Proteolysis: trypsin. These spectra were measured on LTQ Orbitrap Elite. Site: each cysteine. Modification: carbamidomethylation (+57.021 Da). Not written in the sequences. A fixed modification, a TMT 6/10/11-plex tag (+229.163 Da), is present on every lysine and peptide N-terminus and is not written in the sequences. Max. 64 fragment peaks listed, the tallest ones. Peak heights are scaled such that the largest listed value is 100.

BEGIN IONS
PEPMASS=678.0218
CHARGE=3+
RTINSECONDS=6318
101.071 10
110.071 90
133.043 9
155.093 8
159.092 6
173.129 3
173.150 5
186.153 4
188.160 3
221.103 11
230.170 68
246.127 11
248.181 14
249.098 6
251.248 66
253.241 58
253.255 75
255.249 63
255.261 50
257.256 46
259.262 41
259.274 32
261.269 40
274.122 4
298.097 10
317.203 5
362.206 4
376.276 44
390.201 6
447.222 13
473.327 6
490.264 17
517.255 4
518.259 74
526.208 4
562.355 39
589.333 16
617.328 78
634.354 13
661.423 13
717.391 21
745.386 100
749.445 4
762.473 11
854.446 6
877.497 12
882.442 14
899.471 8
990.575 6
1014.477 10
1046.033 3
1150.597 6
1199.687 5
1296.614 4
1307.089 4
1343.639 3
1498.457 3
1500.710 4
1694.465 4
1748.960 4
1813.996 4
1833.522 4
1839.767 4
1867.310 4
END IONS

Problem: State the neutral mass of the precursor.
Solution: Subtract 1.00728 from the m/z and multiply the result by 3: 2031.044 Da.

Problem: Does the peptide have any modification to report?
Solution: No, none to report.

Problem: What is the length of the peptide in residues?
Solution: Peptide length = 13 residues.

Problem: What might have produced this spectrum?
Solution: CGAVQHCIDTVWK
Posterior probability: 99%
Other candidates: n/a

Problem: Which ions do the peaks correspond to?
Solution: 376.276 is y1 | 562.355 is y2 | 661.423 is y3 | 762.473 is y4 | 877.497 is y5 | 990.575 is y6 | 390.201 is b1 | 447.222 is b2 | 518.259 is b3 | 617.328 is b4 | 745.386 is b5 | 882.442 is b6 | 362.206 is a1 | 490.264 is a3 | 589.333 is a4 | 717.391 is a5 | 854.446 is a6 | 246.127 is internal-CI-CO | 274.122 is internal-CI | 298.097 is internal-HC | 526.208 is internal-HCID | 101.071 is imm Q | 110.071 is imm H | 133.043 is imm C(cam) | 159.092 is imm W | 230.170 is whole tag

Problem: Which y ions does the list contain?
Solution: y1, y2, y3, y4, y5 and y6.

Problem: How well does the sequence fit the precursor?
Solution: Referenced to the computed m/z of 678.0218, the error is 0.0 ppm.

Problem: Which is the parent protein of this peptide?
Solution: Saposin (MGAL_10B011361, A0A8B6D0W8), residues 42 to 54.